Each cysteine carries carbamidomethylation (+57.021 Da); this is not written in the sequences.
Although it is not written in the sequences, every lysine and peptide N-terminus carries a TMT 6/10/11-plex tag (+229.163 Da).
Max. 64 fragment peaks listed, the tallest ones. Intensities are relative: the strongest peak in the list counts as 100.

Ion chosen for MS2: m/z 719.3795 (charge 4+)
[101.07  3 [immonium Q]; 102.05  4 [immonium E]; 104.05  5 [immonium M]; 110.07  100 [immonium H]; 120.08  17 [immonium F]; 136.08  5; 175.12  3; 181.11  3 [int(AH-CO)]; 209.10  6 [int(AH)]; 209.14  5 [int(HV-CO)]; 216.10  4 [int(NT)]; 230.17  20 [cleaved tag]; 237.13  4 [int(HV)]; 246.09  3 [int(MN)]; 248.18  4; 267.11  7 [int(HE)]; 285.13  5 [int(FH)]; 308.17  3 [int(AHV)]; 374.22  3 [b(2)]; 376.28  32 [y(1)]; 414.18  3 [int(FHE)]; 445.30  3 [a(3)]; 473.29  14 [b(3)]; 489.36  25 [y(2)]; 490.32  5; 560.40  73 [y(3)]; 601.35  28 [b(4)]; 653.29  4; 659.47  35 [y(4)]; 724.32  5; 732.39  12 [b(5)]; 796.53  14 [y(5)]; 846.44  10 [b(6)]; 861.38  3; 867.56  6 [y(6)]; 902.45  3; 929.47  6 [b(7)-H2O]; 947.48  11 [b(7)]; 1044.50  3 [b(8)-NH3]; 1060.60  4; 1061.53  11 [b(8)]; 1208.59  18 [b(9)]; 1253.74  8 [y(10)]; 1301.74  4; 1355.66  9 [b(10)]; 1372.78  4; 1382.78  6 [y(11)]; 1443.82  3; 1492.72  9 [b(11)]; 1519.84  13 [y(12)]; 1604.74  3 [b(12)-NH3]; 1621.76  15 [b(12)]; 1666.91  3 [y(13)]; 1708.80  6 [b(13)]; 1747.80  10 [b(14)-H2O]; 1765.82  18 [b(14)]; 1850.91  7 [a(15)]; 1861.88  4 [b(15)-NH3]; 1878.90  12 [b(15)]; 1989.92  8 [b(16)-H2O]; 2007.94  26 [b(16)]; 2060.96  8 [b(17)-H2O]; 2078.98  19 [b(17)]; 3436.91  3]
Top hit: SGVQMNTNFFHESGLEAHVALK, probability 99%
Modified residues: only the fixed ones | Calculated mass: 2873.4900 Da | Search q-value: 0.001 | From protein: Apolipoprotein B-100 (APOB, P04114) | Location: 897-918 | Protein's organism: Homo sapiens | Measured neutral mass: 2873.489 Da | Order not fixed by the main ion series: S1-G2

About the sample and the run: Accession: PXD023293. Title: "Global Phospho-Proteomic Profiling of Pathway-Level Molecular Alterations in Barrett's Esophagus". Species: Homo sapiens. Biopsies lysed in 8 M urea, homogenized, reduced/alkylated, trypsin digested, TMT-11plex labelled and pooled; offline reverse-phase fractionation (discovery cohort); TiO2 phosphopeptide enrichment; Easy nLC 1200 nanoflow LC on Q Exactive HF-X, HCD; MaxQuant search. The sample: material: esophageal biopsy; multiplexed: Barrett's esophagus, paired adjacent normal and non-Barrett's control biopsies. Protease for the digest: trypsin. Instrument used: Q Exactive HF-X. The software merged each recognised isotope cluster into one peak at charge 1.